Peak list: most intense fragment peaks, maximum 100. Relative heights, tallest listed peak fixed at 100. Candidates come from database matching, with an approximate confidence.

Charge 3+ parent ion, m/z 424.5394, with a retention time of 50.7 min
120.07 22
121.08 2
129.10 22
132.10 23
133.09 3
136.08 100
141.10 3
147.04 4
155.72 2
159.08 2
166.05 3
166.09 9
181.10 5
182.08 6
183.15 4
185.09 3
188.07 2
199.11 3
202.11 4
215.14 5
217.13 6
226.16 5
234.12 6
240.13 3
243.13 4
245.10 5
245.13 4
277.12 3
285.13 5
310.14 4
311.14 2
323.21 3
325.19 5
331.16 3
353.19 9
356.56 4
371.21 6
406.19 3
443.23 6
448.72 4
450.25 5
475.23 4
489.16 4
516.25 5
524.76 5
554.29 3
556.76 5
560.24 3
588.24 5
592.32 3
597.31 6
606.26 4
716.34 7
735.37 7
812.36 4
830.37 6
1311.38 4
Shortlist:
1. M[+15.9949]PEDVKNFYL, probability 99%
Mass error: +4.7 ppm | Share of listed intensity explained: 42% | Bond coverage: 6 of 9 | Protein: Tubulin polyglutamylase complex subunit 2 (TPGS2, Q68CL5) | Location: 61-70 | Taxon: Homo sapiens | Measured neutral mass: 1270.596 Da | Order taken from the database: M1-P2, E3-D4, F8-Y9
Ions assigned: 132.10 = y1, 245.10 = b2, 489.16 = b4, 588.24 = b5, 716.34 = b6, 830.37 = b7, 181.10 = b2-CH4SO, 310.14 = b3-CH4SO, 812.36 = b7-H2O, 560.24 = a5, 136.08 = imm. Y

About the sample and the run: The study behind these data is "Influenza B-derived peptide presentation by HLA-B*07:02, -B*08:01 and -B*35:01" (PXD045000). Organism of origin: Homo sapiens. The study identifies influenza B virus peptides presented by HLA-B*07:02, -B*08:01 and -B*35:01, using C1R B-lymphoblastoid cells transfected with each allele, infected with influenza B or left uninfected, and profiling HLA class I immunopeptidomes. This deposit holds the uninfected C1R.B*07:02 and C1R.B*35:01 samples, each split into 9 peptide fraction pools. Experimental condition: strain: C1R.B*35:01; material: B-lymphoblastoid cells; genotype: transfected with HLA-B*35:01; treatment: uninfected; extract: HLA class I peptides immunopurified with W6/32 antibody; fraction: pool 5. Data were acquired on peptides that had not been treated with a protease. Acquisition was done on Q Exactive.